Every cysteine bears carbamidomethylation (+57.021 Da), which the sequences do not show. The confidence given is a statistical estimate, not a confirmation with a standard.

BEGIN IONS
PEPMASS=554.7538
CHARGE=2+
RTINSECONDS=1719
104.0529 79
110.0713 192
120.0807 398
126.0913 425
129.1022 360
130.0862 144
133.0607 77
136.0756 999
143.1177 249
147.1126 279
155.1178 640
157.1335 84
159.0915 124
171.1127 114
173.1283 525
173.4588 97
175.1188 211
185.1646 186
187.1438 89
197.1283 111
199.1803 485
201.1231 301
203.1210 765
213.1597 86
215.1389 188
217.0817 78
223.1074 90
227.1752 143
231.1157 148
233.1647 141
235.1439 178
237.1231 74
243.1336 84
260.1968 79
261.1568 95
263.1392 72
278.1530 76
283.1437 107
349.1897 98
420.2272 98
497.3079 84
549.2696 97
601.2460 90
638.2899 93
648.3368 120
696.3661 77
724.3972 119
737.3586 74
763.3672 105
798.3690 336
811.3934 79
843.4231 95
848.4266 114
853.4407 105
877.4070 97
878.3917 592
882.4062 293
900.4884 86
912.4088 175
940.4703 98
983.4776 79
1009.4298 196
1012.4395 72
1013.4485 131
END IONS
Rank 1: VMDDVEAAMK
Confidence: very high, 99%
PTMs: none; Elemental formula: C45H77N11O17S2; Calculated monoisotopic mass: 1107.4940 Da; Precursor mass error: -0.9 ppm; Explained intensity: 26%; Observed mass: 1107.493 Da
Peaks accounted for:
mz,ion
104.0529,immonium M
129.1022,y1-H2O+
130.0862,y1-NH3+
147.1126,y1+
203.1210,a2+
231.1157,b2+
278.1530,y2+
349.1897,y3+
420.2272,y4+
549.2696,y5+
648.3368,y6+
763.3672,y7+
878.3917,y8+
1009.4298,y9+

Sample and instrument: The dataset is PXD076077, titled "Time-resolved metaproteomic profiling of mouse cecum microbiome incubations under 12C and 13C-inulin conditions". Enzyme used for proteolysis: trypsin. Setup: Orbitrap Fusion, HCD.